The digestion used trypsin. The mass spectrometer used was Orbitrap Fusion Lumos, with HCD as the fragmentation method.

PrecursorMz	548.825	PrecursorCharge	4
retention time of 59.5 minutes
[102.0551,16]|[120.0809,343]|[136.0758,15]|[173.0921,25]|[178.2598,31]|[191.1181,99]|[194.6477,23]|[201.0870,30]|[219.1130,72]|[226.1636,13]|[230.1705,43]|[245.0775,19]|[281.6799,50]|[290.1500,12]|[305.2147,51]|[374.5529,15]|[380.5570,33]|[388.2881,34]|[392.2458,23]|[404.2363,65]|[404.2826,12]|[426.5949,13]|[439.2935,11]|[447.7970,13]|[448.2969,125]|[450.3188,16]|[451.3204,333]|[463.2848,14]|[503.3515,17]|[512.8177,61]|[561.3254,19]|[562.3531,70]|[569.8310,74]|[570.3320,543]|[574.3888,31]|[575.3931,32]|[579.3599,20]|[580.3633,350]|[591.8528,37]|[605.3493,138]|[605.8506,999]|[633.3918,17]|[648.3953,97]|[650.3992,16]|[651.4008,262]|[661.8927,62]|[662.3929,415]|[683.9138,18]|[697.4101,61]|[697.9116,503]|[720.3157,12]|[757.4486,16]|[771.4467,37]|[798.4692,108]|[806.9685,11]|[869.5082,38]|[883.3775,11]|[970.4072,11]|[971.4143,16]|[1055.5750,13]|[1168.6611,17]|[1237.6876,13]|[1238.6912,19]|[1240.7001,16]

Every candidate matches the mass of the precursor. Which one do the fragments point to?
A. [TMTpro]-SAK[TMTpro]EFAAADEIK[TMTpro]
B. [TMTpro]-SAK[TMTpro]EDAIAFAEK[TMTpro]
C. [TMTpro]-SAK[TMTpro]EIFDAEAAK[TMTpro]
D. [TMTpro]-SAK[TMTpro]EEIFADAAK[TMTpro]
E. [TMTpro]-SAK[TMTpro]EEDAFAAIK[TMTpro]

It's B: [TMTpro]-SAK[TMTpro]EDAIAFAEK[TMTpro].

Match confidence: 99%
Interpreted peaks: immonium E = 102.0551 | immonium F = 120.0809 | AE-CO internal = 173.0921 | AF-CO internal = 191.1181 | AE internal = 201.0870 | AF internal = 219.1130 | y(1)++ = 226.1636 | ED internal = 245.0775 | y(2)-H2O++ = 281.6799 | AFA internal = 290.1500 | intact tag = 305.2147 | b(1) = 392.2458 | b(3)-H2O++ = 439.2935 | b(3)++ = 448.2969 | y(1) = 451.3204 | b(2) = 463.2848 | b(4)++ = 512.8177 | b(5)-H2O++ = 561.3254 | y(2)-H2O = 562.3531 | b(5)++ = 570.3320 | y(2) = 580.3633 | b(6)++ = 605.8506 | y(3)-H2O = 633.3918 | y(3) = 651.4008 | b(7)++ = 662.3929 | b(8)++ = 697.9116 | b(9)++ = 771.4467 | y(4) = 798.4692 | b(10)++ = 806.9685 | y(5) = 869.5082 | y(8) = 1168.6611